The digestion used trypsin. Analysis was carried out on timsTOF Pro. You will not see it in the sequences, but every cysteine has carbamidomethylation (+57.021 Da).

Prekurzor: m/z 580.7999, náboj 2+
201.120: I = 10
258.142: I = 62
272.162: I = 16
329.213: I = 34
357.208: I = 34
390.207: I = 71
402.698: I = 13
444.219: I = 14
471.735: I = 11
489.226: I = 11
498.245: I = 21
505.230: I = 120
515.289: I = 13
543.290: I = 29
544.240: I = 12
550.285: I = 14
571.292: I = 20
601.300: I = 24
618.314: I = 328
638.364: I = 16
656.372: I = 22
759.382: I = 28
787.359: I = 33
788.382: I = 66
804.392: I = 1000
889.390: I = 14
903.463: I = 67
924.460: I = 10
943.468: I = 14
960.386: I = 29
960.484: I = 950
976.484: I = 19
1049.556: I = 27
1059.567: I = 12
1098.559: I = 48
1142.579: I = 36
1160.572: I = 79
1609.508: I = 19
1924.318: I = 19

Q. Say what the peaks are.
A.
390.207 → y4
505.230 → y5 +D
618.314 → y6 +I
804.392 → y7 +W
402.698 → y7^2
903.463 → y8 +V
960.484 → y9 +G
1059.567 → y10 +V
201.120 → b2 +TV
258.142 → b3 +G
357.208 → b4 +V
543.290 → b5 +W
656.372 → b6 +I
601.300 → y6-17
787.359 → y7-17
943.468 → y9-17
471.735 → y9-18^2
638.364 → b6-18
329.213 → a4
515.289 → a5

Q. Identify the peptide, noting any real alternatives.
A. TVGVWIDAGSR (very high, 99%)